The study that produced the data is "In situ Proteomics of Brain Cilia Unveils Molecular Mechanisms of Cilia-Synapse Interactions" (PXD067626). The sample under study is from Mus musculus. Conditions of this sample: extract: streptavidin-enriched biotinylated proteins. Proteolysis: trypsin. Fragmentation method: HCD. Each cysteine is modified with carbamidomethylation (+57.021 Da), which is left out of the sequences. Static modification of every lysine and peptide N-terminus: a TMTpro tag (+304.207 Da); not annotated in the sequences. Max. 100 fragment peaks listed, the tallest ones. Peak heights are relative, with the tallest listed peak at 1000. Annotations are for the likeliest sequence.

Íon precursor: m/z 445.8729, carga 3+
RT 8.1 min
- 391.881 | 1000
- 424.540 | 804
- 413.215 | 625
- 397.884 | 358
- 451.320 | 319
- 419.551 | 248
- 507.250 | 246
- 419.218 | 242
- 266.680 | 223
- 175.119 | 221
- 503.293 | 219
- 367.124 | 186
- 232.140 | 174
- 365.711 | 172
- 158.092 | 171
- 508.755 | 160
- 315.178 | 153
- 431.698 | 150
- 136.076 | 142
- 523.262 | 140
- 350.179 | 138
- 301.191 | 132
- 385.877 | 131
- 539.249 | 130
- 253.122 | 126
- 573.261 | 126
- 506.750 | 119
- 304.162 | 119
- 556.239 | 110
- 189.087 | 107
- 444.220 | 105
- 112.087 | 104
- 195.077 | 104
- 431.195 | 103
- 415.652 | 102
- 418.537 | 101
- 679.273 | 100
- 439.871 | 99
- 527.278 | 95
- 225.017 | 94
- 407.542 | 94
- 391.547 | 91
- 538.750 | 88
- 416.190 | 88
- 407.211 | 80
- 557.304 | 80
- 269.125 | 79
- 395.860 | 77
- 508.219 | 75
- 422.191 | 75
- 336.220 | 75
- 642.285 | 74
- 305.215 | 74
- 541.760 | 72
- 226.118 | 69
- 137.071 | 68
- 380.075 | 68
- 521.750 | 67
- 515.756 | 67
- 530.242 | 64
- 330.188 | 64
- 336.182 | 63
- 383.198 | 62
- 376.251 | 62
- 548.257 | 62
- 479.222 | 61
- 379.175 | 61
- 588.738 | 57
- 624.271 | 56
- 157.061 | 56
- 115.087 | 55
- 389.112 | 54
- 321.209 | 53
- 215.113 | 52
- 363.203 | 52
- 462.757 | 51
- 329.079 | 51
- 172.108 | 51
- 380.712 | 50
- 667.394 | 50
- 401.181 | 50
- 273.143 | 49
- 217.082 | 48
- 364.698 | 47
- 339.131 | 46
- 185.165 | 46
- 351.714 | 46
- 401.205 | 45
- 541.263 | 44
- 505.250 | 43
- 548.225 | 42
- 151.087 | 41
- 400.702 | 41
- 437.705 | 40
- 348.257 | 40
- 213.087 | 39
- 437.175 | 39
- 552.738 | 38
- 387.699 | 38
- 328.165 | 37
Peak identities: 175.119 is y1; 232.140 is y2; 379.175 is y3; 508.219 is y4; 376.251 is b1; 266.680 is b2(2+); 350.179 is b3(2+); 479.222 is b5(2+); 552.738 is b6(2+); 158.092 is y1-NH3; 215.113 is y2-NH3; 315.178 is y3-CH4SO; 444.220 is y4-CH4SO; 573.261 is y5-CH4SO; 431.698 is y7-H3PO4(2+); 301.191 is b3-H3PO4(2+); 365.711 is b4-H3PO4(2+); 348.257 is a1; 413.215 is parent-H3PO4(3+); 424.540 is parent-CH4SO(3+); 439.871 is parent-H2O(3+); 112.087 is Imm-R-NH3; 305.215 is cleaved tag
Match: ARS(ph)EEM(ox)GR
ID confidence: 99%
Mods: phosphorylation on S3 and oxidation on M6 | Chemical formula: C43[13C]7H88N15[15N]2O21PS | Calculated mass: 1334.5975 Da | Bonds covered: 7 of 7 | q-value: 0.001 | From protein: Ubiquitin carboxyl-terminal hydrolase 8 (Usp8, Q80U87) | Measured neutral mass: 1334.597 Da | Order not fixed by the main ion series: none